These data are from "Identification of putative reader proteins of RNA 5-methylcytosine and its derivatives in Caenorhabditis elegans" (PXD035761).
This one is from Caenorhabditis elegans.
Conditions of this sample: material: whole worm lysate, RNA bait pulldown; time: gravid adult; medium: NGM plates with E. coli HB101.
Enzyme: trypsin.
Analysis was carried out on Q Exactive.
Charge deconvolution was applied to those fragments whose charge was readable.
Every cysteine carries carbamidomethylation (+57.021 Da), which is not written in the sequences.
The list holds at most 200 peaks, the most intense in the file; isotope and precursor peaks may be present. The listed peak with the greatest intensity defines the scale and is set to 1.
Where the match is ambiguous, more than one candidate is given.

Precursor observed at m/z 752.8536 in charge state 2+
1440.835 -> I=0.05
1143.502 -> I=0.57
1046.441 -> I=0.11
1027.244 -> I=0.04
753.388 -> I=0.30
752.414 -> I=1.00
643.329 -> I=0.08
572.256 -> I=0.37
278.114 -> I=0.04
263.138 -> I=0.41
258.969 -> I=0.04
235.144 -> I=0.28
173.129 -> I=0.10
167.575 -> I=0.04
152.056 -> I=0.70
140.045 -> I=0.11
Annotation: 643.33 is y5 | 1046.44 is y8 +ENC | 1143.50 is y9 +P | 572.26 is y9++ | 263.14 is b2 +YV | 235.14 is a2
Putative peptide: YVVPENCAPNWR, 90%
Formula: C67H97N19O19S
Theoretical neutral mass: 1503.6929 Da
Mass error: -0.2 ppm
Intensity explained: 43%
Bonds covered: 4 of 11
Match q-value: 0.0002
Source protein: SERPIN domain-containing protein (CELE_F44G3.7, O45520)
Residues: 358-369
Organism: Caenorhabditis elegans
Neutral mass: 1503.693 Da
Order not shown by the fragments: Y1-V2, E5-C7, A8-R12